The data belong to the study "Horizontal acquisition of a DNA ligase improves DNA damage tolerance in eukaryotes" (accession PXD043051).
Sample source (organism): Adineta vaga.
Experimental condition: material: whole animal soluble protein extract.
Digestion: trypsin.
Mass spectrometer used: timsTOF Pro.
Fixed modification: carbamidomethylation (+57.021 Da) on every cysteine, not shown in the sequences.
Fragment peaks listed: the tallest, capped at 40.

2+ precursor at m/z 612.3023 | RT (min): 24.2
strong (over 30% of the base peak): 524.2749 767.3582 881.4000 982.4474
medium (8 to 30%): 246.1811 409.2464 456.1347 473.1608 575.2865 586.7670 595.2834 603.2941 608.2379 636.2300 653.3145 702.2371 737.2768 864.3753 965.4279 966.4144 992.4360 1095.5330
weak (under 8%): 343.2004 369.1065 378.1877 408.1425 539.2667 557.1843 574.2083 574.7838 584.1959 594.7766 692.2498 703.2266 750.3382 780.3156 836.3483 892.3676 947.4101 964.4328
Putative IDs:
1. GALTNNEDYVK, 99%
Error: +5.8 ppm
Bond coverage: 8 of 10
Marked peaks: y8 982.4474; y7 881.4000; y6 767.3582; y4 524.2749; y5 653.3145; y3 409.2464; int NNED 473.1608; y7-NH3 864.3753; y9 1095.5330; precursor-H2O²⁺ 603.2941; y8-NH3 965.4279; y2 246.1811; int EDY 408.1425; y8-H2O 964.4328; b4 343.2004; y9-H2O²⁺ 539.2667; y10-H2O²⁺ 574.7838; y6-NH3 750.3382